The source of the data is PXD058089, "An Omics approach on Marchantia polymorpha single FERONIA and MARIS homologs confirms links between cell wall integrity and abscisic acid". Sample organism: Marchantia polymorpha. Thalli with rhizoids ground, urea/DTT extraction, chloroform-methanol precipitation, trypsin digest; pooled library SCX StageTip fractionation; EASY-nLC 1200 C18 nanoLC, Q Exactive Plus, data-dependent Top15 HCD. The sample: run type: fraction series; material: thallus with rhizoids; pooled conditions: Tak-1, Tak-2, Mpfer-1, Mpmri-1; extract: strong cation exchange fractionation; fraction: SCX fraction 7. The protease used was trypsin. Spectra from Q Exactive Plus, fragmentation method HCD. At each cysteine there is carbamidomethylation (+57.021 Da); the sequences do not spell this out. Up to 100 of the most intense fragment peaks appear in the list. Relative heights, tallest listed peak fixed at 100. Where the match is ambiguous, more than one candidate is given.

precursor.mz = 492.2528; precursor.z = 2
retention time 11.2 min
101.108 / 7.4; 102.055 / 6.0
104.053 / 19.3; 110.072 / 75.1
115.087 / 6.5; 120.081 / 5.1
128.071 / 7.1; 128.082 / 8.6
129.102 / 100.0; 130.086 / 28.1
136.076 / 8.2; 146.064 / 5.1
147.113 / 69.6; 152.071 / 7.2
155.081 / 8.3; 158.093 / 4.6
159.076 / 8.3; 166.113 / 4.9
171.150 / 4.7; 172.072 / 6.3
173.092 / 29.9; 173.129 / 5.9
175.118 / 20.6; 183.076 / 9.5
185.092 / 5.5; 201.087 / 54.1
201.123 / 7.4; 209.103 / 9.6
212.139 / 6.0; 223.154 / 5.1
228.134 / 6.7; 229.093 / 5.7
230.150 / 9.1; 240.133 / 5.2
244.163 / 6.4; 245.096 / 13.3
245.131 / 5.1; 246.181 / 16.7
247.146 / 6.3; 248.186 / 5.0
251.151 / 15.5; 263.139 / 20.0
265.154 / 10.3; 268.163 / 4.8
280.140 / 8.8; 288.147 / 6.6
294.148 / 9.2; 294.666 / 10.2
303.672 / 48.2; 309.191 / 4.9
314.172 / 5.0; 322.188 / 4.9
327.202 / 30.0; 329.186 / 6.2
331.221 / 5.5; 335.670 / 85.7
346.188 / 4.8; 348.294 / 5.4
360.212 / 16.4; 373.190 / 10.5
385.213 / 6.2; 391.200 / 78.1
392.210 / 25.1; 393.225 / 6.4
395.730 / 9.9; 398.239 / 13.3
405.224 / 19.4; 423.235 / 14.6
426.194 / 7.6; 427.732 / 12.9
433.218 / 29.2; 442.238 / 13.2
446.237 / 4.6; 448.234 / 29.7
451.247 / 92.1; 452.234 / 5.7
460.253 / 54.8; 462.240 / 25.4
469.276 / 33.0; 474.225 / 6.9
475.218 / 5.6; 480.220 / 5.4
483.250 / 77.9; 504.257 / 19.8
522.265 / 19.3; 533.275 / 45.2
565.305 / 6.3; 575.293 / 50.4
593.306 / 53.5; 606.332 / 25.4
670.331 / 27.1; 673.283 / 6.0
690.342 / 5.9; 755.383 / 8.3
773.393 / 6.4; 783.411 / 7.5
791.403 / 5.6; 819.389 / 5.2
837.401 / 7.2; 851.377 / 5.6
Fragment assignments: 147.11 = y(1)+ +K, 294.15 = y(2)+ +M[Oxidation], 391.20 = y(3)+ +P, 462.24 = y(4)+ +A, 533.28 = y(5)+ +A, 670.33 = y(6)+ +H, 335.67 = y(6)++, 783.41 = y(7)+ +L, 392.21 = y(7)++, 427.73 = y(8)++ +A, 201.09 = b(2)+ +EA, 314.17 = b(3)+ +L, 522.27 = b(5)+ +HA, 593.31 = b(6)+ +A, 837.40 = b(8)+ +PM[Oxidation], 129.10 = y(1)-H2O+, 130.09 = y(1)-NH3+, 230.15 = y(2)-CH4SO+, 327.20 = y(3)-CH4SO+, 373.19 = y(3)-H2O+, 398.24 = y(4)-CH4SO+, 469.28 = y(5)-CH4SO+, 606.33 = y(6)-CH4SO+, 303.67 = y(6)-CH4SO++, 360.21 = y(7)-CH4SO++, 395.73 = y(8)-CH4SO++, 183.08 = b(2)-H2O+, 433.22 = b(4)-H2O+, 504.26 = b(5)-H2O+, 575.29 = b(6)-H2O+, 288.15 = b(6)-H2O++, 773.39 = b(8)-CH4SO+, 819.39 = b(8)-H2O+, 102.06 = a(1)+, 173.09 = a(2)+, 565.31 = a(6)+, 460.25 = precursor-CH4SO++, 483.25 = precursor-H2O++, 209.10 = internal HA, 223.15 = internal LH-CO, 240.13 = internal AAP, 245.10 = internal PM[Oxidation], 251.15 = internal LH, 280.14 = internal HAA, 322.19 = internal ALH, 393.23 = internal ALHA, 101.11 = imm. K, 104.05 = imm. M, 110.07 = imm. H
Plausible peptides:
#1 EALHAAPM[Oxidation]K 0.99
PTMs: oxidation on M8
Chemical formula: C42H70N12O13S
Intensity explained: 73%
Backbone bonds with an ion: 8 of 8
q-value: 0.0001
Measured neutral mass: 982.491 Da